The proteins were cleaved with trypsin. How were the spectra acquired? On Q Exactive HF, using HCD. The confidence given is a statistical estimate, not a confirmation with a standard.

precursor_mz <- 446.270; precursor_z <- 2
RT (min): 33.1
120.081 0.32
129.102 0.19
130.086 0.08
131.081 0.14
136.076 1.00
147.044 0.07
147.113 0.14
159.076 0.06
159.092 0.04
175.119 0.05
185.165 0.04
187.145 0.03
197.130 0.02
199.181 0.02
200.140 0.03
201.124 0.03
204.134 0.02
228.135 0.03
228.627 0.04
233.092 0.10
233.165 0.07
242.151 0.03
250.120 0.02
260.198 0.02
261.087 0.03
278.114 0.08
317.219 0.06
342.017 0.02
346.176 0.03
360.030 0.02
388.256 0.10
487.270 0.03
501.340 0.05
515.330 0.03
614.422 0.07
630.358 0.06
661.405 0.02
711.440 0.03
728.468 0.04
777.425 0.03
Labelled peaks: y1 +K at 147.113 | y2 +L at 260.198 | y3 +G at 317.219 | y4 +A at 388.256 | y5 +L at 501.340 | y6 +L at 614.422 | y7 +N at 728.468 | b2 +YN at 278.114 | y1-H2O at 129.102 | y1-NH3 at 130.086 | y7-NH3 at 711.440 | b2-NH3 at 261.087 | a2 at 250.120 | internal-NL-CO at 200.140 | internal-NL at 228.135 | internal-LAG at 242.151 | immonium Y at 136.076
Peptide candidates: {"YNLLAGLK": "99%"}
Elemental formula: C42H70N10O11
Calculated monoisotopic mass: 890.5226 Da
Intensity explained: 61%
Bond coverage: 7 of 7
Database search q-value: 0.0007